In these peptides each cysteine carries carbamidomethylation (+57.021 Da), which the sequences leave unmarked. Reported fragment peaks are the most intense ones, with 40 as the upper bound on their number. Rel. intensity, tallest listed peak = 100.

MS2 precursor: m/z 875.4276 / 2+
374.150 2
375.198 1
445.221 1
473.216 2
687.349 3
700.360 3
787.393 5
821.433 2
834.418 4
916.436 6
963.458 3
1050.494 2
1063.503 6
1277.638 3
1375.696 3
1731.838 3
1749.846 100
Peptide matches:
1. GCGVVK(+86.04)FESPEVAER, probability 90%
Monoisotopic mass: 1748.8403 Da; Mass error: +0.2 ppm; Intensity explained: 94%; Bonds covered: 7 of 14; Protein match: Heterogeneous nuclear ribonucleoprotein M (Hnrnpm, Q9D0E1); Species: Mus musculus
Annotated peaks: 375.198 is y3 | 700.360 is y6 | 787.393 is y7 | 916.436 is y8 | 1063.503 is y9 | 1277.638 is y10 | 374.150 is b4 | 473.216 is b5 | 687.349 is b6 | 834.418 is b7 | 963.458 is b8 | 1050.494 is b9 | 445.221 is a5 | 1749.846 is precursor

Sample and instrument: Organism: Mus musculus. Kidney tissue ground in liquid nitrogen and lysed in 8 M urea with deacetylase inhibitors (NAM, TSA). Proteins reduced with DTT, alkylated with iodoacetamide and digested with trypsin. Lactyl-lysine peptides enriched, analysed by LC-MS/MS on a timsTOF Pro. Experimental condition: material: kidney. The protease used was trypsin. Instrument for these spectra: timsTOF Pro. Charge deconvolution was applied to those fragments whose charge was readable.